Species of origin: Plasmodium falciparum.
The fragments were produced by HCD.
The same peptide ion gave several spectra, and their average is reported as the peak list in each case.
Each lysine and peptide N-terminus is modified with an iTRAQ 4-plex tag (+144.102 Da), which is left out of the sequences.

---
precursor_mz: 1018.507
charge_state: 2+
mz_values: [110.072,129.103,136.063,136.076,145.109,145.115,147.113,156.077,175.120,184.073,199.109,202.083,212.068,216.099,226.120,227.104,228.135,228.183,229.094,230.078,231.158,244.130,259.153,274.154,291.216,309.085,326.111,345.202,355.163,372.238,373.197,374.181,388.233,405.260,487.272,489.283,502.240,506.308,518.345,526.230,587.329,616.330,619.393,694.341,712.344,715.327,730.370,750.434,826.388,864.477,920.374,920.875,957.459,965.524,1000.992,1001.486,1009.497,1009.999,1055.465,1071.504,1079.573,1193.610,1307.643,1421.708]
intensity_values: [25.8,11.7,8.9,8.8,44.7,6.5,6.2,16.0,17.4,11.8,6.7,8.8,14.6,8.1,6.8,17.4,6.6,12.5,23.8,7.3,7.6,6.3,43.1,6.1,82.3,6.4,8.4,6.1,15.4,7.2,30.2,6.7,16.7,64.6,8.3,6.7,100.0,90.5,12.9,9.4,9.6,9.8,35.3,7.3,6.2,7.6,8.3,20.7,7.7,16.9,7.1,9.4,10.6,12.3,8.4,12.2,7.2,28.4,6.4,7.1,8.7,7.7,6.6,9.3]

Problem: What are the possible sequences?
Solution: NNELNNNNTNMITNK - very high

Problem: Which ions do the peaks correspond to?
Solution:
291.216,y_1
405.260,y_2
506.308,y_3
619.393,y_4
750.434,y_5
864.477,y_6
965.524,y_7
1079.573,y_8
1193.610,y_9
1421.708,y_11
259.153,b_1
373.197,b_2
502.240,b_3
957.459,b_7
1071.504,b_8
388.233,y_2-NH3
489.283,y_3-NH3
712.344,b_5-NH3
826.388,b_6-NH3
231.158,a_1
345.202,a_2
1009.999,parent-NH3++
216.099,internal NT
228.135,internal LN
229.094,internal NN
145.109,tag ion

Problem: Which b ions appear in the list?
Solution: b1, b2, b3, b7 and b8.

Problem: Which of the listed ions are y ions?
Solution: y1, y2, y3, y4, y5, y6, y7, y8, y9 and y11.

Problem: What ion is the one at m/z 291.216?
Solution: The ion observed at m/z 291.216 is y_1. It represents the last residue (K), charge 1+.